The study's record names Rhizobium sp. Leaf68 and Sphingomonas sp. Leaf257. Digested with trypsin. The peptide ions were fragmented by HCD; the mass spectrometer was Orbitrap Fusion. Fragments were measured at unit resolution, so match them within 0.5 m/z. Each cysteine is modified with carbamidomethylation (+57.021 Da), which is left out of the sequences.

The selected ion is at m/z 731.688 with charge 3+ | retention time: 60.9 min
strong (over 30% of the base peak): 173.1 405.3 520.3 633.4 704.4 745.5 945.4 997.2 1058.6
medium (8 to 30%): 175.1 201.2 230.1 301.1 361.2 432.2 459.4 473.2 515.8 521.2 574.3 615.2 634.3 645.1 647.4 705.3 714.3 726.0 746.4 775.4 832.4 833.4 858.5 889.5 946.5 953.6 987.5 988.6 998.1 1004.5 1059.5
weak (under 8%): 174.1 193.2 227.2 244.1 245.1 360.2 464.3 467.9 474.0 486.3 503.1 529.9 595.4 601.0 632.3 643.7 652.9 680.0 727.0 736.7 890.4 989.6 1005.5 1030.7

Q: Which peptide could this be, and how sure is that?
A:
1. SLSSGRDELLMDNAAIDTER (almost certain, 99%)

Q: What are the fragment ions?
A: 175.1 y1; 405.3 y3; 520.3 y4; 633.4 y5; 704.4 y6; 775.4 y7; 889.5 y8; 1004.5 y9; 953.6 y17^2; 997.2 y18^2; 201.2 b2; 432.2 b5; 832.4 b8; 473.2 b9^2; 1058.6 b10; 529.9 b10^2; 595.4 b11^2; 652.9 b12^2; 745.5 b14^2; 173.1 a2; 945.4 b9 or b18^2; 726.0 parent-18^3; 521.2 y4 isotope; 634.3 y5 isotope; 705.3 y6 isotope; 833.4 b8 isotope; 890.4 y8 isotope; 1005.5 y9 isotope; 1059.5 b10 isotope

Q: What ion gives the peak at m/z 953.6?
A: The annotation at m/z 953.6 is y17^2, which stands for the last 17 residues (SGRDELLMDNAAIDTER), charge 2+.

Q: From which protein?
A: Toxic anion resistance protein (HKX05_14885, A0A7Y7UR53, Sphingomonas sanguinis), residues 162 to 181 (other genes whose proteins hold it: 4).

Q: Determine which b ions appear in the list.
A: b2, b5, b8, b9, b10, b11, b12 and b14.